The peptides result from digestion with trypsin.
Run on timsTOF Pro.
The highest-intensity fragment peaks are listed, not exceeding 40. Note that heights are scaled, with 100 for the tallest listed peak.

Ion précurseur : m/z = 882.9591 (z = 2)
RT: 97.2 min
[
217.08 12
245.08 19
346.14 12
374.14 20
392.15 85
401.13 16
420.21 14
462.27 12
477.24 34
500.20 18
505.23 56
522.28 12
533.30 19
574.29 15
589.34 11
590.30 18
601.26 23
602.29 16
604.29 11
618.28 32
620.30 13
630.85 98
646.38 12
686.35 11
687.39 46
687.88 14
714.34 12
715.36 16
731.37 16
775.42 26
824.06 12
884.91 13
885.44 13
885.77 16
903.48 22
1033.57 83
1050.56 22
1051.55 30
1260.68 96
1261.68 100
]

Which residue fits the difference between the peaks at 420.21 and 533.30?
Between the peaks lies a gap of 113.09, matching leucine or isoleucine (L/I), for which the residue mass is 113.08.

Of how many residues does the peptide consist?
The peptide is 15 residues long.

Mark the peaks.
y4 (420.21) | y5 +I (533.30) | y6 +L (646.38) | y7 +E (775.42) | y8 +Q (903.48) | y9 +F (1050.56) | y11 +PI (1260.68) | y11²⁺ (630.85) | y12²⁺ +L (687.39) | b2 +ED (245.08) | b3 +F (392.15) | b4 +L (505.23) | b5 +P (602.29) | b6 +I (715.36) | b3-H2O (374.14) | a2 (217.08) | a4 (477.24) | a5 (574.29) | y11 13C (1261.68)

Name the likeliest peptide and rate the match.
{"EDFLPIFQELIESGK": 0.99}

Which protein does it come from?
N-acetyltransferase domain-containing protein (XAT740_LOCUS34437, A0A815L927, Adineta ricciae), residues 34 to 48.

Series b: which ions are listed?
b2, b3, b4, b5 and b6.

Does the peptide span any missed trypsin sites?
Missed sites: 0.